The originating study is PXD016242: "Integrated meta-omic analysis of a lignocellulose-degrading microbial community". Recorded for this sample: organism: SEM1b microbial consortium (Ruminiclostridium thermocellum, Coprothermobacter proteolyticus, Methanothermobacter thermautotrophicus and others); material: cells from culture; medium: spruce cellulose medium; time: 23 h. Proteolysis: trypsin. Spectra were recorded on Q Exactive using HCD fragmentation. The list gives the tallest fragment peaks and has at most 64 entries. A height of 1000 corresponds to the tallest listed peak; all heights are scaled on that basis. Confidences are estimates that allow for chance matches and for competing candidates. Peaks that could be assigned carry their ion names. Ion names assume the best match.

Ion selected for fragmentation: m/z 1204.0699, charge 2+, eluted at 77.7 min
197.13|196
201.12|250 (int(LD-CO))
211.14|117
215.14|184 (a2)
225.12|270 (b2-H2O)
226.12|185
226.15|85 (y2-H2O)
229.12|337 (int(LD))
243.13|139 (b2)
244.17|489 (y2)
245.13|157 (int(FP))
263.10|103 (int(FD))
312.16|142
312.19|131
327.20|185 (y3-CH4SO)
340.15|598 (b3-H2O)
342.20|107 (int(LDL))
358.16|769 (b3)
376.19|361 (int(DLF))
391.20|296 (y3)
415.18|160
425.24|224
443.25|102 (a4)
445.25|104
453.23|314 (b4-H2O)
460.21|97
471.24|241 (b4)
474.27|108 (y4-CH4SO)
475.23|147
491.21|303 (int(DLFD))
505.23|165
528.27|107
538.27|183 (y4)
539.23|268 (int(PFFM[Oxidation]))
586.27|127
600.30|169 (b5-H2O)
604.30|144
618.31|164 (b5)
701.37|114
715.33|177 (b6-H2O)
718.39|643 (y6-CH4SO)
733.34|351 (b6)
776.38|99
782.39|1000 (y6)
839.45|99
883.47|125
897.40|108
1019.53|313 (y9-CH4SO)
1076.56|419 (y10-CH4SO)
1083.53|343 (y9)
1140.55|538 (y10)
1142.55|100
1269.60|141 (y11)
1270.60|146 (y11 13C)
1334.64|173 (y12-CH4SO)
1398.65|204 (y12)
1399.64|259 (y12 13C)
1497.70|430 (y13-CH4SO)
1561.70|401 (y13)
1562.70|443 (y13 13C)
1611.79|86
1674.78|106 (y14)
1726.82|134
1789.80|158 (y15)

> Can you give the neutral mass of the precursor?
The calculation (m/z − 1.00728) × 2 returns 2406.125 Da.

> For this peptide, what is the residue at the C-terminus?
K, that is, lysine.

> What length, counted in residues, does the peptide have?
Residues: 20.

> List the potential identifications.
ELDLFDIYEEGPGFPFFM[Oxidation]PK
Conf.: near certain, 99%

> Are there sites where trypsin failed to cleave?
None present.

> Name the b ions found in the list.
b2, b3, b4, b5 and b6.

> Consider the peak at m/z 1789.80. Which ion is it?
That peak, m/z 1789.80, is y15: the last 15 residues (DIYEEGPGFPFFMPK), charge 1+.

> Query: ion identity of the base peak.
m/z 782.39 is labelled y6, which refers to the last 6 residues (PFFMPK), charge 1+.